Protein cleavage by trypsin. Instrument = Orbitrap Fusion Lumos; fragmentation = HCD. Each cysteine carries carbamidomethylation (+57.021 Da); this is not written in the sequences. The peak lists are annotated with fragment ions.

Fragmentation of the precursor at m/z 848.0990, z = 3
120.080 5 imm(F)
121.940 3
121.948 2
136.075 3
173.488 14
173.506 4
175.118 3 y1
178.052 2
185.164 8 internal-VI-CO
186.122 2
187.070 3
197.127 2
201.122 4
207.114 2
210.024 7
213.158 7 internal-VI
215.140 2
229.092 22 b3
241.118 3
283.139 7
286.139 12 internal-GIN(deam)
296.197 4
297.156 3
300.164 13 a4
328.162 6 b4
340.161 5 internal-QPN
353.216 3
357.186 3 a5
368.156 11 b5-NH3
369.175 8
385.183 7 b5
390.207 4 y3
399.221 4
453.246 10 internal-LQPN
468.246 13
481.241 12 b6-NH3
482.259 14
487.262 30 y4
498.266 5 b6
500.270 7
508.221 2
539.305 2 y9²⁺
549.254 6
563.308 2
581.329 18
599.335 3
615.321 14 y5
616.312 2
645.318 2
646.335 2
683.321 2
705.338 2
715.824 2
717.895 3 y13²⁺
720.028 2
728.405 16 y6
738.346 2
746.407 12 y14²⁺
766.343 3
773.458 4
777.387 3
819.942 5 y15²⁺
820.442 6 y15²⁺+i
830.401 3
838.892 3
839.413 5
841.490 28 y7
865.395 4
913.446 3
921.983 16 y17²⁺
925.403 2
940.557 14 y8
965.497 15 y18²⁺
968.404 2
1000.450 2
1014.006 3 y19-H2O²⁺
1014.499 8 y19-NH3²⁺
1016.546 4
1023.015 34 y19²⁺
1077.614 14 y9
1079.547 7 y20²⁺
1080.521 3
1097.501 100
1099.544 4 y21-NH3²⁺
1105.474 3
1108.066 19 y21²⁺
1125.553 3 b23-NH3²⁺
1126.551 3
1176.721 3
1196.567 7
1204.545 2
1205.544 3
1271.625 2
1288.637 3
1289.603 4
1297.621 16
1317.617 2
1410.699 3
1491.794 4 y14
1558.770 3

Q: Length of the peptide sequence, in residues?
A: Length: 25 residues.

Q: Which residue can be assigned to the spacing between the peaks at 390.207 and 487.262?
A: Spacing 97.055 -> proline (P), residue mass 97.053.

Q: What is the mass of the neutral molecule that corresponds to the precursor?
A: It is 2541.275 Da, since (m/z − 1.00728) × 3 gives that value.

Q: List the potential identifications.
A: GGNVGIN(deam)SFGFGGSNVHVILQPNTR [99%]

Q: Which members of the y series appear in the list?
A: y1, y3, y4, y5, y6, y7, y8, y9, y13, y14, y15, y17, y18, y19, y20 and y21.